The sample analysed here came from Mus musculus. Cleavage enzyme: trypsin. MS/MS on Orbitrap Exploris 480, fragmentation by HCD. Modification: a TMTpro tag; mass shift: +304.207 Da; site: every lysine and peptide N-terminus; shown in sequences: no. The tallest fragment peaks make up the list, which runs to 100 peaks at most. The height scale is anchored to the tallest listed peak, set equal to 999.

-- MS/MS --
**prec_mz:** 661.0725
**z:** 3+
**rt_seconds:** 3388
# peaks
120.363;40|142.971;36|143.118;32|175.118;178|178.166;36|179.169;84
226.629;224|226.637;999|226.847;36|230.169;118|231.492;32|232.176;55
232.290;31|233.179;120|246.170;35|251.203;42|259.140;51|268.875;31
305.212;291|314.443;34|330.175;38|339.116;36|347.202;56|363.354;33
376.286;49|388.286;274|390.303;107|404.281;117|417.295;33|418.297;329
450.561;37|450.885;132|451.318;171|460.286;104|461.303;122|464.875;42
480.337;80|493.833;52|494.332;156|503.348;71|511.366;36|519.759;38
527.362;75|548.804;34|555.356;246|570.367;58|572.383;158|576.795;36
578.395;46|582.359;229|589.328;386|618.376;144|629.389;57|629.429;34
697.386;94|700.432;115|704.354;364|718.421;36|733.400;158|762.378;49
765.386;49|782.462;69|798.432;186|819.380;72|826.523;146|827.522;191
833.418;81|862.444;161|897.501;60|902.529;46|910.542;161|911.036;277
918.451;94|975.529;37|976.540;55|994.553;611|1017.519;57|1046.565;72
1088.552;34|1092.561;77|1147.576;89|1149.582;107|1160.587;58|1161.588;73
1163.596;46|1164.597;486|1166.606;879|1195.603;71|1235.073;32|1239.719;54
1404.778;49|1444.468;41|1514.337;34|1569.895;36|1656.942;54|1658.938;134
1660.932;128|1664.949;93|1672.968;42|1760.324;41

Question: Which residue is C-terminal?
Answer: That is lysine (K).

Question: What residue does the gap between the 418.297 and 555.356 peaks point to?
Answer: It works out to 137.059, which fits histidine (H) (residue mass 137.059).

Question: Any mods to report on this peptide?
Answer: Negative.

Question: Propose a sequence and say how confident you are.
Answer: LHKPVTDMK, firm

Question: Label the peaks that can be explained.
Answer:
- 994.55: y6
- 418.30: b1
- 305.21: cleaved tag
- 555.36: b2
- 582.36: y2
- 798.43: y4
- 451.32: y1
- 494.33: b3++
- 700.43: b7++
- 390.30: a1
- 697.39: y3
- 527.36: a2
- 782.46: y8++
- 897.50: y5
- 976.54: y6-H2O
- 629.43: internal KPV

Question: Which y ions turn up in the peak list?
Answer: y1, y2, y3, y4, y5, y6 and y8.

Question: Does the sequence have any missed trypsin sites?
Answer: None.

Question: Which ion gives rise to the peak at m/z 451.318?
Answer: The peak at m/z 451.318 is y1: the last residue (K), charge 1+.